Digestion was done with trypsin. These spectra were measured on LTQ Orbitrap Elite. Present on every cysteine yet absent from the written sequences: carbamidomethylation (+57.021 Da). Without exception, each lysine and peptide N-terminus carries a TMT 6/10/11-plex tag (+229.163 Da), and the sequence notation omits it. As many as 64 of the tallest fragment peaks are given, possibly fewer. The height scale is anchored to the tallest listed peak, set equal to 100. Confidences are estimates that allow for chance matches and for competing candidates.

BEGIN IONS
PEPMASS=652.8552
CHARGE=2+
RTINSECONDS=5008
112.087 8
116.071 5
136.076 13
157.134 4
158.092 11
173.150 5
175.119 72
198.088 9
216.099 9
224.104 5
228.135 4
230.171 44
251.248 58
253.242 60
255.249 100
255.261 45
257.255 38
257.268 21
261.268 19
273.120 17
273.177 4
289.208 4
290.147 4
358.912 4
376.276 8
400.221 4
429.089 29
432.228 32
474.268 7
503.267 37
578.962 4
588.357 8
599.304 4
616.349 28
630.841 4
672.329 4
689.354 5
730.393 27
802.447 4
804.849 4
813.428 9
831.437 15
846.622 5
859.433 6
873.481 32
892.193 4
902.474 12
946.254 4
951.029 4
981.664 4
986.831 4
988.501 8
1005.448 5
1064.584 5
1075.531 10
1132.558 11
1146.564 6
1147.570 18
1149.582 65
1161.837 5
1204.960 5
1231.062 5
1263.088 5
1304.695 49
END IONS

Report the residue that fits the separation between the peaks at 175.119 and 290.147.
A gap of 115.028 fits aspartate (D), residue mass 115.027.

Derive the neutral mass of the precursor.
Taking the proton mass 1.00728 off the m/z and then multiplying by 2 gives 1303.696 Da.

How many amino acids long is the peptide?
Length: 10 residues.

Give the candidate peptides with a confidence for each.
SDALNTAIDR [99%]

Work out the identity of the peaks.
[(112.087, "R-NH3 immonium"), (158.092, "y1-NH3"), (175.119, "y1"), (230.171, "cleaved tag"), (273.120, "y2-NH3"), (289.208, "a1"), (290.147, "y2"), (400.221, "int. ALNT"), (432.228, "b2"), (474.268, "y4"), (503.267, "b3"), (588.357, "a4"), (616.349, "b4"), (672.329, "y6-NH3"), (689.354, "y6"), (730.393, "b5"), (802.447, "y7"), (813.428, "b6-H2O"), (831.437, "b6"), (873.481, "y8"), (902.474, "b7"), (988.501, "y9"), (1304.695, "prec")]

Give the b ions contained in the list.
b2, b3, b4, b5, b6 and b7.

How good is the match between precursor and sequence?
+1.8 ppm, based on a calculated m/z of 652.8540.

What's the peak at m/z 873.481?
The m/z 873.481 peak is y8, meaning the last 8 residues (ALNTAIDR), charge 1+.